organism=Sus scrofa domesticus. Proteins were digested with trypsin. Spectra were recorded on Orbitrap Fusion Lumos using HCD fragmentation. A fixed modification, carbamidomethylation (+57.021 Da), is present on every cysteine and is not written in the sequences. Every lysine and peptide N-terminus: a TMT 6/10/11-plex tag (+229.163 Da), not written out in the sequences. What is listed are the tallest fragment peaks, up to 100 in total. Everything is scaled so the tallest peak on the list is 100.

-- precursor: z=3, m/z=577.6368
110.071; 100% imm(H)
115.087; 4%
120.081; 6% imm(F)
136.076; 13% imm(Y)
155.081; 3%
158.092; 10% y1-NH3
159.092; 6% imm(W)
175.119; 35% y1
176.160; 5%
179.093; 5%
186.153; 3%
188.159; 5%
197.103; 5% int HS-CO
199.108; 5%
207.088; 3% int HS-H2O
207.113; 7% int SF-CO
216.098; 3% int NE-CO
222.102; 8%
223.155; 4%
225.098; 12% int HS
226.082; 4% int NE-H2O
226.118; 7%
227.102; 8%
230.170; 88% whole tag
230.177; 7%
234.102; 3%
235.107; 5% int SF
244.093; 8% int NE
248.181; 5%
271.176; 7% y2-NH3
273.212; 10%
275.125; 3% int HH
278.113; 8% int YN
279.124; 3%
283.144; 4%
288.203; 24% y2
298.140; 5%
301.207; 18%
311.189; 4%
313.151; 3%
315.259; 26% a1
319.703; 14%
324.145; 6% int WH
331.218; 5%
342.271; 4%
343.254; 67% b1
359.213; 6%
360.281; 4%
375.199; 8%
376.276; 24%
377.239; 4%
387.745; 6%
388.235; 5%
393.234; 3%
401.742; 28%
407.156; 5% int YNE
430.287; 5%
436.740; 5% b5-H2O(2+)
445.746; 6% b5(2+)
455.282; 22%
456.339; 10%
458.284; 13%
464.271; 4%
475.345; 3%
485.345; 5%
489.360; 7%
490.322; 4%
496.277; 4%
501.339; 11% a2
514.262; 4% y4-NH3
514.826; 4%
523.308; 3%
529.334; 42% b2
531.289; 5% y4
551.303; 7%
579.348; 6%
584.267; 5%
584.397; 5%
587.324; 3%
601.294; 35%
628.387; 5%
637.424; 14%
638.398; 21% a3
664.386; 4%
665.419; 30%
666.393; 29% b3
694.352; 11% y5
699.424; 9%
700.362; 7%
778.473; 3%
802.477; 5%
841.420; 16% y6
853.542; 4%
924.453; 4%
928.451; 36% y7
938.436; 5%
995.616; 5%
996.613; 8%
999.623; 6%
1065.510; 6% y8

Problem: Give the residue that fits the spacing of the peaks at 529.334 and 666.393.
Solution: The spacing comes out at 137.059. That corresponds to histidine (H), residue mass 137.059.

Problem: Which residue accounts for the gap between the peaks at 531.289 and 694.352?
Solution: The distance between the peaks is 163.063, which fits the residue mass of tyrosine (Y), 163.063.

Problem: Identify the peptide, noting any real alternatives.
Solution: IWHHSFYNELR (prob. 99%)

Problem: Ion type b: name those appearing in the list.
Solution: b1, b2, b3 and b5.

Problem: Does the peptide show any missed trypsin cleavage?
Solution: The peptide contains none.